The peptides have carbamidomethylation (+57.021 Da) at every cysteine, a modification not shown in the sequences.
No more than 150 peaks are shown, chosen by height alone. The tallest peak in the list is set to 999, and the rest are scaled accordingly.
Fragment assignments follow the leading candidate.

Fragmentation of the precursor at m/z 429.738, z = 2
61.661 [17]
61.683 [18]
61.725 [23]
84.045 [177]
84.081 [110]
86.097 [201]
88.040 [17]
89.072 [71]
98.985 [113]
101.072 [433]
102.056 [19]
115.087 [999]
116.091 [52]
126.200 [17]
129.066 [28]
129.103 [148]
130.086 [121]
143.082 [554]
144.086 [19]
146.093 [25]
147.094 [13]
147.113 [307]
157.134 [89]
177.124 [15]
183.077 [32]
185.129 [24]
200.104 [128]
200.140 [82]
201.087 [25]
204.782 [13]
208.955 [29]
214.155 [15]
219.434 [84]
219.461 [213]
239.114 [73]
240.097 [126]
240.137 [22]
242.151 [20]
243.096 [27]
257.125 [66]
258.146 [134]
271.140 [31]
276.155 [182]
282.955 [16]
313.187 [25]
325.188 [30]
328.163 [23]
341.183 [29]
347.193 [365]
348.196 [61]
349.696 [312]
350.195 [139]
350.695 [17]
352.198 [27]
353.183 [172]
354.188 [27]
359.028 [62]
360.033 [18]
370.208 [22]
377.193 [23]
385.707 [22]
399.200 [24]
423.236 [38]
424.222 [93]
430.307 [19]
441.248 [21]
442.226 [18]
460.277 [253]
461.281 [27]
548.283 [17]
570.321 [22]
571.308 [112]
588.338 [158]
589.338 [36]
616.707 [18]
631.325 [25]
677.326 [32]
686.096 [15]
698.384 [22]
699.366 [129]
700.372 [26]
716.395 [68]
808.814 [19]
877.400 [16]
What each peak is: imm E-18 (84.045); imm K-17 (84.081); imm L/I (86.097); imm Q (101.072); imm E (102.056); a2 (115.087); a2 isotope (116.091); y1-18 (129.103); y1-17 (130.086); b2 (143.082); b2 isotope (144.086); y1 (147.113); int LA-28 (157.134); int AE-18 (183.077); int LA (185.129); int AQ (200.104); int AE (201.087); int QL-28 (214.155); int QL (242.151); int QQ (257.125); y2-18 (258.146); b3 (271.140); y2 (276.155); int QLA (313.187); int AQQ (328.163); y3 (347.193); y3 isotope (348.196); y6-18^2 (349.696); y6-18^2 isotope (350.195); y6-18^2 2nd isotope (350.695); int QQL (370.208); y7-17^2 (385.707); b4 (399.200); int AQQL (441.248); int QLAE (442.226); y4 (460.277); y4 isotope (461.281); y5-18 (570.321); y5-17 (571.308); y5 (588.338); y5 isotope (589.338); y6-18 (698.384); y6-17 (699.366); y6-17 isotope (700.372); y6 (716.395)
Peptide call: AAQQLAEK [near certain, 99%]
PTMs: none; Share of listed intensity explained: 77%; Cleavages seen: 6 of 7; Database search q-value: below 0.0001; Taxon: Drosophila melanogaster; Measured neutral mass: 857.461 Da

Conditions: The sample material stems from Drosophila melanogaster. Sample conditions: material: flight muscle. The peptides result from digestion with trypsin. Instrument = Q Exactive HF; fragmentation = HCD.